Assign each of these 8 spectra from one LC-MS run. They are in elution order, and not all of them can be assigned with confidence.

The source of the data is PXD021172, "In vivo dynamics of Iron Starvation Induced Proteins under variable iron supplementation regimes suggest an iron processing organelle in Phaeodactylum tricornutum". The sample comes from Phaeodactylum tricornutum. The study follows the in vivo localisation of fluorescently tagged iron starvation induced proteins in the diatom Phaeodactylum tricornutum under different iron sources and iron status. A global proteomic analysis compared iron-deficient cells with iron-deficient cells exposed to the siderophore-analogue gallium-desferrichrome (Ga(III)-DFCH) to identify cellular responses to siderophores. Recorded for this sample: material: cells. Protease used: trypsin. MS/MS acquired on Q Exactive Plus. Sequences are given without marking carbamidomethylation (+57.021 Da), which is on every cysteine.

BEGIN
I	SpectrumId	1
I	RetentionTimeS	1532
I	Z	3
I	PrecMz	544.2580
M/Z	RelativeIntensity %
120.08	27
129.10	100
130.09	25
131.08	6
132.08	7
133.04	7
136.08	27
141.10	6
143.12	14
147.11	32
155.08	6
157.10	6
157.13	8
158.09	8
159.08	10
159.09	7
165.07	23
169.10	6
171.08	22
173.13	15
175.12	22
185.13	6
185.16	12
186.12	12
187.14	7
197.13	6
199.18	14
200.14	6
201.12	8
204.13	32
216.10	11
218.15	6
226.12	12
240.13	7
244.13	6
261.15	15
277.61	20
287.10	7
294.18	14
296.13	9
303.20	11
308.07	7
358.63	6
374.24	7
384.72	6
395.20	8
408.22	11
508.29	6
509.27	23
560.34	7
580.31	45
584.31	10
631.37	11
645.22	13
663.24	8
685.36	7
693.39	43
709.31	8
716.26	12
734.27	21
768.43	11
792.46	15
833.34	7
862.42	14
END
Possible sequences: no confident match

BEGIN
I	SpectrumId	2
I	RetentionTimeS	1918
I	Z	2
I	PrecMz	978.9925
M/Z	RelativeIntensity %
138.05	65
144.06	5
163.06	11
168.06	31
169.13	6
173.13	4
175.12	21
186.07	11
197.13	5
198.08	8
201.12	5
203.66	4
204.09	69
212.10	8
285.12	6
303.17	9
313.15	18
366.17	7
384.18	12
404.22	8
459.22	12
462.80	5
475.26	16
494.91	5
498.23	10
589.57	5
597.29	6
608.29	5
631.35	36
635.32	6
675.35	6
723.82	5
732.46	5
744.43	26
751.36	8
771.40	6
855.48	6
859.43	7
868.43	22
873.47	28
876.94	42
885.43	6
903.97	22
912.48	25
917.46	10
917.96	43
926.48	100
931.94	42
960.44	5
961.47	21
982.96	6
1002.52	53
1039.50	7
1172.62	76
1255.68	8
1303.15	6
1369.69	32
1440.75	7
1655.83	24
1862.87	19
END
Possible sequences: unassigned

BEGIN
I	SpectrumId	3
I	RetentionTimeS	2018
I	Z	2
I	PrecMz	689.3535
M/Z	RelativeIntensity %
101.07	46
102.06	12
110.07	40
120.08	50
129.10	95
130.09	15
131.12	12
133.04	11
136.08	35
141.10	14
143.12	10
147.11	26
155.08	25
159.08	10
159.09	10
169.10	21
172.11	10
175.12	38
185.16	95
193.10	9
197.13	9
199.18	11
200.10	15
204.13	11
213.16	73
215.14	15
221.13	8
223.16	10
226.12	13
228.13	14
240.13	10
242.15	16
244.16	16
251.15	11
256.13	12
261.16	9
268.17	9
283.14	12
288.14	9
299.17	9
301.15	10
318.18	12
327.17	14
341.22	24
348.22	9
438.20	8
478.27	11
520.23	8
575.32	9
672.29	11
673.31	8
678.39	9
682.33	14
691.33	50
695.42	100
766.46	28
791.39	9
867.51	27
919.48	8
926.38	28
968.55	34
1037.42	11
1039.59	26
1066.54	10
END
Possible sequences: no peptide assigned

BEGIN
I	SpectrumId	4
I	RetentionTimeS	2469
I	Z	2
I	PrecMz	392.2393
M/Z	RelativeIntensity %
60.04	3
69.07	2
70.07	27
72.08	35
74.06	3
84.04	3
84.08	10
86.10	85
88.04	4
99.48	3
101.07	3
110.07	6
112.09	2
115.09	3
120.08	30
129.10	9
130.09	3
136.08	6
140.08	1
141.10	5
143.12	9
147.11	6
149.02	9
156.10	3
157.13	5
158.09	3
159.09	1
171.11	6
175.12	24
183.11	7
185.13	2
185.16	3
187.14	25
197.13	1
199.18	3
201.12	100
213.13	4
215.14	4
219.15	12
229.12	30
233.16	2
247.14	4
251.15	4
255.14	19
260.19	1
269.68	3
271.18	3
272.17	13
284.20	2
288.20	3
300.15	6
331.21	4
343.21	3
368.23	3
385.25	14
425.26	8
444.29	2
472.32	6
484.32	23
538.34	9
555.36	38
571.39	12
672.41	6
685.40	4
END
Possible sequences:
#1 DLAVLPR (0.85)
Backbone bonds with an ion: 5 of 6
Explained peaks: immonium P (70.07), immonium V (72.08), immonium L/I (86.10), a1 (88.04), immonium R-NH3 (112.09), internal AV-CO (143.12), internal LA-CO (157.13), y1-NH3 (158.09), internal AV (171.11), y1 (175.12), internal LA (185.13), a2 (201.12), b2 (229.12), y2-NH3 (255.14), y2 (272.17), internal LAV (284.20), b3 (300.15), y3-NH3 (368.23), y3 (385.25), y4 (484.32), y5 (555.36)

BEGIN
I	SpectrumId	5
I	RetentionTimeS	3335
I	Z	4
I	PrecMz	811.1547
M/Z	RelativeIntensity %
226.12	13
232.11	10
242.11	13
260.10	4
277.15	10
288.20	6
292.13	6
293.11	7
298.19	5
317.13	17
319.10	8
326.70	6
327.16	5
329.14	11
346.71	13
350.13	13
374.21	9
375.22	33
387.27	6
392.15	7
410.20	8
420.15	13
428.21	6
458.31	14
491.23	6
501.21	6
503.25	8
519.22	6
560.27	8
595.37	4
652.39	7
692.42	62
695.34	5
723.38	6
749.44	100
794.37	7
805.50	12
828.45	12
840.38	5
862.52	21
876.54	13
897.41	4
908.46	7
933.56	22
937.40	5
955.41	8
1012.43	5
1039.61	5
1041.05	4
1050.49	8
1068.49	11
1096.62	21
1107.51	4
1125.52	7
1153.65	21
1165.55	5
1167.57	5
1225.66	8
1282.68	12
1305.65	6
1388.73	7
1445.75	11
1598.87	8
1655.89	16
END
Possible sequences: unidentified

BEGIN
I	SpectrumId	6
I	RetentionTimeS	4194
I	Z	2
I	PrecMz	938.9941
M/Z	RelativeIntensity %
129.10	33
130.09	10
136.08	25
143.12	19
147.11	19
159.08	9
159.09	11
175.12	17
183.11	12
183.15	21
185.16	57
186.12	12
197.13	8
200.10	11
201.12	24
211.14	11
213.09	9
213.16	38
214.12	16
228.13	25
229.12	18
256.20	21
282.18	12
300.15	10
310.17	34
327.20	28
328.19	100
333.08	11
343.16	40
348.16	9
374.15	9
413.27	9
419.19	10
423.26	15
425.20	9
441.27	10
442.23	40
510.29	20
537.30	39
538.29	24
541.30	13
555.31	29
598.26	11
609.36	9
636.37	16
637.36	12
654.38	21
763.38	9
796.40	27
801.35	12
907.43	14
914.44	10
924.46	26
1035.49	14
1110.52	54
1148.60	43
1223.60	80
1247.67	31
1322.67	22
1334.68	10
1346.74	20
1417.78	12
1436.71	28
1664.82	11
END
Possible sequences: no reliable match

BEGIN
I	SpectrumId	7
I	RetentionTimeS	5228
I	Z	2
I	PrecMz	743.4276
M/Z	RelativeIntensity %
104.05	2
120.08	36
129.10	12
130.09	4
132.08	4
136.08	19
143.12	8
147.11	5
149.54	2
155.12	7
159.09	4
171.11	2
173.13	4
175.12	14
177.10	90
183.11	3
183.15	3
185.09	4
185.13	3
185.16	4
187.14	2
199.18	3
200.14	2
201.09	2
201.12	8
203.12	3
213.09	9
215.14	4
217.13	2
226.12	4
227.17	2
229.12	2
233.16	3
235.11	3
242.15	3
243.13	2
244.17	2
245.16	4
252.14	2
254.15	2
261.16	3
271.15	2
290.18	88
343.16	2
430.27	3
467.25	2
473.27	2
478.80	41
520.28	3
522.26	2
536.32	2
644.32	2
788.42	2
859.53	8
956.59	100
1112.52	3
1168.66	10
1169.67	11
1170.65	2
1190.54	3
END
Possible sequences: not identified

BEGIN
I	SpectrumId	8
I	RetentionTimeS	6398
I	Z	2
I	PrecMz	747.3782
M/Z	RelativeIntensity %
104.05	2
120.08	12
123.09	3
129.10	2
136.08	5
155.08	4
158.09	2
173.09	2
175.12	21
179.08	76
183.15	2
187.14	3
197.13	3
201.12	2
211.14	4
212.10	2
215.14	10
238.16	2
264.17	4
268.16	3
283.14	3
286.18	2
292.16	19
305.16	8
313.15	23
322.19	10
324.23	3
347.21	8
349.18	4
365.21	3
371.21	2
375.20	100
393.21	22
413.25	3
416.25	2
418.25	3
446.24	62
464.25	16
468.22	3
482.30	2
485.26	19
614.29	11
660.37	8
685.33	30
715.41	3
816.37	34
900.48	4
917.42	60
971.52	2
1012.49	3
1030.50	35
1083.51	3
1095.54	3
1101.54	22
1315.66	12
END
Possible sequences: no peptide assigned